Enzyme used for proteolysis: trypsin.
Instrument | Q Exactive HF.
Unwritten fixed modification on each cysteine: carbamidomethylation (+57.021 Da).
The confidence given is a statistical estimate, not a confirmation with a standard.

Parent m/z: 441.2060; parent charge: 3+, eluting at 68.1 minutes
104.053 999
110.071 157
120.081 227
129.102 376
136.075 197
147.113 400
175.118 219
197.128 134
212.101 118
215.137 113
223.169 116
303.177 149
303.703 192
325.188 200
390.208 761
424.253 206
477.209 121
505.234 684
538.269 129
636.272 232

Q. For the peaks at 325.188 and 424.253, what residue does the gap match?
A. A difference of 99.065 is observed; it matches valine (V), residue mass 99.068.

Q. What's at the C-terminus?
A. Arginine (R)

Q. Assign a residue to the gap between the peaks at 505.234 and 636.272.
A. The spacing comes out at 131.038. That corresponds to methionine (M), residue mass 131.040.

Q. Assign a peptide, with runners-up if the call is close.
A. NPIVMMMDSGAR
How sure: firm

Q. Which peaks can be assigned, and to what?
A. 104.053 (imm M), 390.208 (y4+), 505.234 (y5+), 636.272 (y6+), 175.118 (y1+), 424.253 (b4+), 325.188 (b3+), 303.177 (y3+), 538.269 (b5-NH3+), 212.101 (b2+)

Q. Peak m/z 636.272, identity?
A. m/z 636.272 corresponds to y6+, i.e. the last 6 residues (MDSGAR), charge 1+.

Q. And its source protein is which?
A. DNA-directed RNA polymerase subunit beta' (rpoC, Q8DS47), residues 725 to 736.